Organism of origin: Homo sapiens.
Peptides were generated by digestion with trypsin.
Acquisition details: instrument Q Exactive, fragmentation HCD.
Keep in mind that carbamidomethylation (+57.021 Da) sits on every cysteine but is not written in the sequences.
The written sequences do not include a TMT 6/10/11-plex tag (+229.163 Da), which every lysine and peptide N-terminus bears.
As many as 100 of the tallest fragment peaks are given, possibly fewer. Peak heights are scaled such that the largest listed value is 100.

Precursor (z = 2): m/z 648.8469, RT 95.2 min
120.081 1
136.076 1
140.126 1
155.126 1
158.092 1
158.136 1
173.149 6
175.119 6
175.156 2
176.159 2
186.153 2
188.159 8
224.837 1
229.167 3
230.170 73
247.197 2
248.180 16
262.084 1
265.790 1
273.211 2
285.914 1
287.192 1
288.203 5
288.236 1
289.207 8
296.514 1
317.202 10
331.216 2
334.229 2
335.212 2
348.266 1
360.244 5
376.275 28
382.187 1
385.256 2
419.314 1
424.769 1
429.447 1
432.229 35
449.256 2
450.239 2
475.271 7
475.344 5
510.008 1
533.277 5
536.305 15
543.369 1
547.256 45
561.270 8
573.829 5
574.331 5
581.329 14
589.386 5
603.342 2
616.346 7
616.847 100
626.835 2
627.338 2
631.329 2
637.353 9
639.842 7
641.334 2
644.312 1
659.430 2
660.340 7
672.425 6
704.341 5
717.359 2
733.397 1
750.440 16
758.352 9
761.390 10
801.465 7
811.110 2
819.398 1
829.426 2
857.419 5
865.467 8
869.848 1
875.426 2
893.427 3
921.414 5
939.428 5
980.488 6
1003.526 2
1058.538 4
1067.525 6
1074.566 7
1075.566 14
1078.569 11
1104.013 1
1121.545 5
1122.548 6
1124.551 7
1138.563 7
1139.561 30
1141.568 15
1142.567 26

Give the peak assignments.
* 376.275 = y1
* 536.305 = y2
* 637.353 = y3
* 750.440 = y4
* 865.467 = y5
* 980.488 = y6
* 317.202 = b1
* 432.229 = b2
* 547.256 = b3
* 660.340 = b4
* 761.390 = b5
* 921.414 = b6
* 289.207 = a1
* 733.397 = a5
* 893.427 = a6
* 639.842 = precursor-H2O²⁺
* 230.170 = tag ion

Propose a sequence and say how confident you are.
SDDLTCK
How sure: confident, 99%

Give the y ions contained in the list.
y1, y2, y3, y4, y5 and y6.